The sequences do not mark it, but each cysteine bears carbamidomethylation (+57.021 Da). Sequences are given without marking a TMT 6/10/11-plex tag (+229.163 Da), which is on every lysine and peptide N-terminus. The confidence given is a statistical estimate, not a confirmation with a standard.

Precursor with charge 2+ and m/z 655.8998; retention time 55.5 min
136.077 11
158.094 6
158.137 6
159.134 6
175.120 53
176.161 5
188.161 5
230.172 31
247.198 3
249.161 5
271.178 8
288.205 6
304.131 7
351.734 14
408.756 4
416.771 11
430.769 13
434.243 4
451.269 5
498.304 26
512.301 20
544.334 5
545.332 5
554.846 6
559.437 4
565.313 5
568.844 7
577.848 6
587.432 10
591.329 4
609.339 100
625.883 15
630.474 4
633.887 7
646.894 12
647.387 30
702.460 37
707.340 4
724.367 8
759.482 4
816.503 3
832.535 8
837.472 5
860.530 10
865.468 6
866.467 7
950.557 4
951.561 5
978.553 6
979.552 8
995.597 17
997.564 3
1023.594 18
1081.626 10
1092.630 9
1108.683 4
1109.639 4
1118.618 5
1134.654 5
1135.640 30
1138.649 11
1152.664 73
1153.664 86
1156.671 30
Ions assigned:
175.120,y1 +R
288.205,y2 +I
451.269,y3 +Y
609.339,y5 +GT
724.367,y6 +D
587.432,b1 +K
702.460,b2 +D
759.482,b3 +G
860.530,b4 +T
430.769,b4++
1023.594,b5 +Y
512.301,b5++
568.844,b6++ +I
158.094,y1-NH3
271.178,y2-NH3
434.243,y3-NH3
591.329,y5-H2O
707.340,y6-NH3
559.437,a1
832.535,a4
995.597,a5
646.894,precursor-H2O++
647.387,precursor-NH3++
136.077,imm Y
230.172,whole tag
Sequences that fit:
1. KDGTYIR: 99%
Molecular formula: C53[13C]8H101N13[15N]2O16 | Explained intensity: 48% | Bonds covered: 6 of 6 | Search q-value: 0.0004 | Protein: Large ribosomal subunit protein uL14 (rplN, B8G1X6) | Residues: 72-78 | Measured neutral mass: 1309.785 Da

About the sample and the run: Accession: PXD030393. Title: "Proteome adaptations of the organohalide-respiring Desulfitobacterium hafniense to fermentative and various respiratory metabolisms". Derived from Desulfitobacterium hafniense DCB-2. Experimental condition: strain: DCB-2; material: cells; extract: OFF-Gel peptide fraction; fraction: 12. The proteins had been digested by trypsin. Instrument used: Orbitrap Fusion Lumos. Fragmentation used: HCD.